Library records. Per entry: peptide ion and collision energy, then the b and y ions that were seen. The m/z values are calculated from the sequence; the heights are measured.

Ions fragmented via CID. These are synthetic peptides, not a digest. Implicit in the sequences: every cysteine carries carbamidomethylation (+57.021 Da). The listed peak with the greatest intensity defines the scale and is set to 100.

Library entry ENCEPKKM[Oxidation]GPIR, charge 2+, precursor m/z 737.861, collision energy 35
244.0928 (3) b2; 404.1234 (2) b3; 442.2773 (46) y4; 471.7813 (23) y8 2+; 589.3126 (29) y5;
616.3179 (10) y10 2+; 673.3394 (84) y11 2+; 717.4076 (27) y6; 845.5026 (7) y7; 886.4088 (14) b7;
942.5554 (100) y8; 1033.4441 (1) b8; 1071.5979 (11) y9; 1231.6285 (3) y10; 1300.6024 (7) b11

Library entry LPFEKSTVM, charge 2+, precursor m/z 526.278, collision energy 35
150.0583 (2) y1; 211.1441 (5) b2; 249.1267 (3) y2; 283.1544 (1) y5 2+; 308.1787 (1) b5 2+;
347.6756 (1) y6 2+; 350.1744 (1) y3; 358.2125 (3) b3; 402.2185 (1) b7 2+; 421.2098 (10) y7 2+;
451.7527 (9) b8 2+; 469.7362 (100) y8 2+; 487.2551 (3) b4; 565.3014 (4) y5; 615.3501 (3) b5;
694.3440 (7) y6; 702.3821 (2) b6; 803.4298 (3) b7; 841.4124 (21) y7; 902.4982 (14) b8;
938.4652 (5) y8

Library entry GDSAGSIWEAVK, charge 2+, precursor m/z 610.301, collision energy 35
173.0557 (1) b2; 246.1812 (12) y2; 260.0877 (5) b3; 317.2183 (14) y3; 331.1248 (15) b4;
373.2158 (1) y6 2+; 388.1463 (10) b5; 445.2425 (2) y8 2+; 446.2609 (26) y4; 475.1783 (10) b6;
524.2771 (46) y10 2+; 581.7906 (17) y11 2+; 588.2624 (25) b7; 632.3402 (61) y5; 745.4243 (29) y6;
774.3417 (13) b8; 832.4564 (35) y7; 889.4778 (100) y8; 903.3843 (11) b9; 960.5149 (23) y9;
974.4214 (9) b10; 1047.5470 (3) y10; 1073.4899 (63) b11

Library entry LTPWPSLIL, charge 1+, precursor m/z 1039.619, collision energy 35
312.1918 (1) b3; 358.2700 (1) y3; 445.3021 (1) y4; 498.2711 (1) b4; 542.3548 (39) y5;
595.3239 (1) b5; 682.3559 (6) b6; 728.4341 (2) y6; 795.4399 (36) b7; 825.4869 (100) y7;
908.5240 (63) b8; 926.5346 (3) y8

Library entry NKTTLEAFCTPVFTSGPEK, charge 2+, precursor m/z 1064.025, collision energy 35
344.1928 (5) b3; 430.2296 (2) y4; 445.2405 (10) b4; 517.2617 (10) y5; 533.2553 (4) b9 2+;
558.3246 (3) b5; 618.3093 (17) y6; 632.3055 (2) b11 2+; 685.3265 (2) y12 2+; 687.3672 (17) b6;
720.8450 (1) y13 2+; 755.3740 (4) b13 2+; 758.4043 (15) b7; 765.3777 (20) y7; 785.3663 (13) y14 2+;
841.9084 (14) y15 2+; 849.4138 (6) b15 2+; 864.4462 (6) y8; 877.9246 (14) b16 2+; 892.4322 (7) y16 2+;
905.4727 (28) b8; 926.4509 (11) b17 2+; 942.9561 (24) y17 2+; 961.4989 (62) y9; 990.9722 (60) b18 2+;
1007.0035 (33) y18 2+; 1065.5034 (1) b9; 1166.5510 (100) b10; 1222.5773 (49) y11; 1263.6038 (3) b11;
1362.6722 (24) b12; 1369.6456 (65) y12; 1440.6827 (64) y13; 1509.7406 (10) b13; 1569.7253 (37) y14;
1610.7883 (4) b14; 1682.8094 (17) y15; 1697.8203 (6) b15; 1754.8418 (7) b16; 1783.8571 (15) y16;
1851.8945 (2) b17; 1884.9048 (15) y17; 1980.9371 (4) b18

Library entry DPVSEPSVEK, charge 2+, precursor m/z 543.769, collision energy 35
213.0870 (7) b2; 276.1554 (5) y2; 280.1579 (1) y5 2+; 312.1554 (31) b3; 344.6792 (1) y6 2+;
375.2238 (1) y3; 388.1953 (1) y7 2+; 399.1874 (12) b4; 437.7295 (15) y8 2+; 462.2558 (1) y4;
486.2558 (14) y9 2+; 528.2300 (13) b5; 559.3086 (40) y5; 625.2828 (1) b6; 688.3512 (20) y6;
712.3148 (1) b7; 775.3832 (100) y7; 811.3832 (5) b8; 874.4517 (17) y8; 940.4258 (6) b9

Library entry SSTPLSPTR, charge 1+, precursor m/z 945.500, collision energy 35
373.1718 (32) b4; 373.2194 (32) y3; 460.2514 (34) y4; 573.2878 (13) b6; 573.3355 (13) y5;
670.3406 (100) b7; 670.3882 (100) y6; 771.3883 (29) b8; 771.4359 (29) y7; 858.4680 (9) y8

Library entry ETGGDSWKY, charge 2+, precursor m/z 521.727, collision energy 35
182.0812 (100) y1; 231.0975 (7) b2; 288.1190 (1) b3; 292.1474 (1) y4 2+; 310.1761 (79) y2;
345.1405 (1) b4; 349.6609 (1) y5 2+; 378.1716 (1) y6 2+; 406.6823 (23) y7 2+; 431.1905 (25) b8 2+;
457.2061 (3) y8 2+; 460.1674 (4) b5; 496.2554 (42) y3; 547.1995 (1) b6; 583.2875 (64) y4;
698.3144 (63) y5; 733.2787 (9) b7; 755.3359 (8) y6; 812.3574 (38) y7; 861.3737 (30) b8;
913.4050 (1) y8

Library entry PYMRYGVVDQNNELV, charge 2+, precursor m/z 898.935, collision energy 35
261.1234 (1) b2; 360.2129 (1) y3; 392.1638 (3) b3; 434.2127 (1) b7 2+; 474.2558 (1) y4;
483.7469 (1) b8 2+; 541.2604 (1) b9 2+; 548.2650 (18) b4; 588.2988 (3) y5; 605.2897 (1) b10 2+;
662.3112 (6) b11 2+; 703.3572 (1) y12 2+; 711.3283 (27) b5; 716.3574 (15) y6; 719.3326 (11) b12 2+;
768.3497 (16) b6; 783.8539 (84) b13 2+; 831.3843 (43) y7; 840.3959 (100) b14 2+; 850.4091 (7) y14 2+;
867.4182 (43) b7; 930.4527 (9) y8; 966.4866 (67) b8; 1029.5211 (2) y9; 1081.5135 (45) b9;
1086.5426 (4) y10; 1209.5721 (18) b10; 1249.6060 (7) y11; 1323.6150 (9) b11; 1405.7070 (4) y12;
1437.6580 (4) b12; 1536.7476 (3) y13; 1566.7006 (2) b13; 1679.7847 (1) b14